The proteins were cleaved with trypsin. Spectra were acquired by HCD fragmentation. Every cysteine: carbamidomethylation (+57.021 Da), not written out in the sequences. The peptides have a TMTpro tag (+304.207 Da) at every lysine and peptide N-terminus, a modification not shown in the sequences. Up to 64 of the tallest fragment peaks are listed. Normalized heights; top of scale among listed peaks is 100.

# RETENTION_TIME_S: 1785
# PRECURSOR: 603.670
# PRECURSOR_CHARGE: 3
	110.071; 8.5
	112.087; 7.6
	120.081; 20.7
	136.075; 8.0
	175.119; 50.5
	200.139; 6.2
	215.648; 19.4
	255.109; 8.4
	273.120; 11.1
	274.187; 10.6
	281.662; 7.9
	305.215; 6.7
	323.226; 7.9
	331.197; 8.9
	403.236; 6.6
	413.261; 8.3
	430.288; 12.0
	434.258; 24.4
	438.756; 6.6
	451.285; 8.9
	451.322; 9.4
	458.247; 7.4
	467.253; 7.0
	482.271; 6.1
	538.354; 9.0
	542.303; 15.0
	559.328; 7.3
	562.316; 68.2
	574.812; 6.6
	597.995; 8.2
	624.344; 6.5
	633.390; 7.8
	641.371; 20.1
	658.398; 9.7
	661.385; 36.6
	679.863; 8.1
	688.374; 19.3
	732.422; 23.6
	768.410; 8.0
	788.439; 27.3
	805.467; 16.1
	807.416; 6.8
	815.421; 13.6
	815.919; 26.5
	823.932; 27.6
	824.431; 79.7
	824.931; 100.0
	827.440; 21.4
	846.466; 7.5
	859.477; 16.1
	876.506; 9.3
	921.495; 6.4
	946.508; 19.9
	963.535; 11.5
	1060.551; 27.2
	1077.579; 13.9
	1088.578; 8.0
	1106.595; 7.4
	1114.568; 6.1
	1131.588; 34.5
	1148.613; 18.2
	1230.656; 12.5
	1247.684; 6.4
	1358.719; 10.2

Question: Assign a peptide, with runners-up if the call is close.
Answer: EQVANSAFVERVR
Probability correct: 0.99

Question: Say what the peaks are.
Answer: 562.316 b(2), 175.119 y(1), 661.385 b(3), 1131.588 y(10)-NH3, 788.439 y(6)-NH3, 1060.551 y(9)-NH3, 434.258 b(1), 732.422 b(4), 120.081 imm. F, 641.371 y(5)-NH3, 946.508 y(8)-NH3, 215.648 y(3)^2+, 688.374 y(12)^2+, 1148.613 y(10), 805.467 y(6), 859.477 y(7)-NH3, 542.303 y(4)-NH3, 1077.579 y(9), 1230.656 y(11)-NH3, 430.288 y(3), 963.535 y(8), 273.120 ANS internal, 274.187 y(2), 1358.719 y(12)-NH3, 658.398 y(5), 876.506 y(7), 255.109 ANS-H2O internal, 413.261 y(3)-NH3, 597.995 precursor-NH3^3+, 679.863 y(12)-NH3^2+, 768.410 b(11)^2+, 633.390 a(3), 112.087 imm. R-NH3, 846.466 b(5), 559.328 y(4), 305.215 whole tag, 403.236 y(6)^2+, 438.756 y(7)^2+, 574.812 y(10)^2+, 624.344 y(11)^2+, 1247.684 y(11), 482.271 y(8)^2+

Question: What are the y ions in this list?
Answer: y1, y2, y3, y4, y5, y6, y7, y8, y9, y10, y11 and y12.

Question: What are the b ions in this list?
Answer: b1, b2, b3, b4, b5 and b11.